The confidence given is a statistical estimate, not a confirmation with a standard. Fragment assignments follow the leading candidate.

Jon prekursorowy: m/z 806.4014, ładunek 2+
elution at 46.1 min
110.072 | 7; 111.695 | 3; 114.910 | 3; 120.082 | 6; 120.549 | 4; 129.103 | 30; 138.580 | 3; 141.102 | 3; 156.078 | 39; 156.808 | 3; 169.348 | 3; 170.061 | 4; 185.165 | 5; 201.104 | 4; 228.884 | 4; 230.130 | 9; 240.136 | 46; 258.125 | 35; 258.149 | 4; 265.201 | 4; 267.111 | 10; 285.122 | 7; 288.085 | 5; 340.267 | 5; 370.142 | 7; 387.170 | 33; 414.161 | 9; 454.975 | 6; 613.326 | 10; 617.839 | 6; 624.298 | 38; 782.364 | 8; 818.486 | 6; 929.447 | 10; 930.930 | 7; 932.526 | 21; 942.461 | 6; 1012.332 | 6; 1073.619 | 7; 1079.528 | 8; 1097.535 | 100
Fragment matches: [(156.08, "y1"), (285.12, "y2"), (414.16, "y3"), (624.30, "y5"), (782.36, "y7"), (929.45, "y8"), (1097.54, "y10"), (613.33, "y11++"), (258.13, "b2"), (387.17, "b3"), (267.11, "y2-H2O"), (1079.53, "y10-H2O"), (230.13, "a2"), (240.14, "int EK-H2O"), (258.15, "int EK"), (110.07, "immonium H"), (120.08, "immonium F")]
Best hit: WAEKPAFGTPLEEH (0.99)
PTMs: none
Chemical formula: C75H106N18O22
Monoisotopic mass: 1610.7729 Da
Error: +9.5 ppm
Explained intensity: 71%
Protein match: Rho GTPase-activating protein 17 (ARHGAP17, Q68EM7)
Protein's organism: Homo sapiens
Observed mass: 1610.788 Da
Order not fixed by the main ion series: W1-A2, P5-A6, G8-T9, P10-L11

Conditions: The sample derives from Homo sapiens. Fragmented using HCD.